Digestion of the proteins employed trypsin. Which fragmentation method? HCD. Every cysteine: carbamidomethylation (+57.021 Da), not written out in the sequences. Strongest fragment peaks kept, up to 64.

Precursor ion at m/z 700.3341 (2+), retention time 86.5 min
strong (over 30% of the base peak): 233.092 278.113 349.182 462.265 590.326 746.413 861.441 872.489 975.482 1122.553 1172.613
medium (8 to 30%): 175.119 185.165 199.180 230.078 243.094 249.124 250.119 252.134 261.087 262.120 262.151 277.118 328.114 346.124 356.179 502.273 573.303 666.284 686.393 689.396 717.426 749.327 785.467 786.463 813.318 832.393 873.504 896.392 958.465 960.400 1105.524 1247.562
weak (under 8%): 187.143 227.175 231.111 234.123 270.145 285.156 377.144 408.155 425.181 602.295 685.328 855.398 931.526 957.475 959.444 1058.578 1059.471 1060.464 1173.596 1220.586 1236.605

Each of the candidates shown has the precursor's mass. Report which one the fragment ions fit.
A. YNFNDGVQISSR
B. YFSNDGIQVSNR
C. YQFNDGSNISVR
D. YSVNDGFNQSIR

Candidate A: YNFNDGVQISSR.

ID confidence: very high, 99%
Matched peaks: y_1 +R at 175.119, y_2 +S at 262.151, y_3 +S at 349.182, y_4 +I at 462.265, y_5 +Q at 590.326, y_6 +V at 689.396, y_7 +G at 746.413, y_8 +D at 861.441, y_9 +N at 975.482, y_10 +F at 1122.553, y_11 +N at 1236.605, b_2 +YN at 278.113, b_3 +F at 425.181, y_5-17 at 573.303, y_9-18 at 957.475, y_9-17 at 958.465, y_10-17 at 1105.524, b_2-17 at 261.087, b_3-17 at 408.155, a_2 at 250.119, int(ND) at 230.078, int(NF-28) at 234.123, int(NF) at 262.120, int(GVQ) at 285.156, int(FND) at 377.144